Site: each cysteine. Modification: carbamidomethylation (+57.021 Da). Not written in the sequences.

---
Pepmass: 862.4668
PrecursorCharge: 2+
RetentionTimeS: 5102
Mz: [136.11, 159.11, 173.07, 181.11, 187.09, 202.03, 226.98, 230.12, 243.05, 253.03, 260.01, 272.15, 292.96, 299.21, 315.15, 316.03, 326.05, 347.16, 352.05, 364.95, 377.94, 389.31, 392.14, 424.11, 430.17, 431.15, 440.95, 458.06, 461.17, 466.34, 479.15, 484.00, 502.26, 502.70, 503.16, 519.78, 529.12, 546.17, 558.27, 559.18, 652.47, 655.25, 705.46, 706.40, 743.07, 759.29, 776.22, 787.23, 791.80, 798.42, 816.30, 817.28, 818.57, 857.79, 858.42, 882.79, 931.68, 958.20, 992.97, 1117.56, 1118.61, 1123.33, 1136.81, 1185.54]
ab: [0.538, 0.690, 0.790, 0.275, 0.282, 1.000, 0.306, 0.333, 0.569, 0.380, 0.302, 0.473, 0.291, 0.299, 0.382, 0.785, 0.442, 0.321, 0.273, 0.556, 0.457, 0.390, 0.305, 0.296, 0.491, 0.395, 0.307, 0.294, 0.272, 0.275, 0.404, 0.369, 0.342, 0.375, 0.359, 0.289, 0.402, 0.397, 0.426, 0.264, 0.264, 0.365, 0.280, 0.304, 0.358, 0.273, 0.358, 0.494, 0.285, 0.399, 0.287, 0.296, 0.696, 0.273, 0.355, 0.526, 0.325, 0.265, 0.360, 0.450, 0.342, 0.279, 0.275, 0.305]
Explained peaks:
260.01 y2 +IK
430.17 y4 +LG
558.27 y5 +Q
705.46 y6 +F
818.57 y7 +L
931.68 y8 +I
466.34 y8++
1117.56 y10 +N(deam)A
202.03 b2 +SN
364.95 b3 +Y
299.21 y3-H2O
136.11 imm. Y
1118.61 y10 13C
Candidates, best first:
1. SNYELN(deam)AILFQLGIK | 95%
Modifications: deamidation on N6
Chemical formula: C80H126N18O24
Theoretical neutral mass: 1722.9192 Da
Precursor error: -0.1 ppm
Intensity explained: 24%
Bonds covered: 9 of 14
Observed mass: 1722.919 Da

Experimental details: Protein digestion was performed with trypsin. Method used for fragmentation: HCD. Fragment tolerance: 0.5 m/z.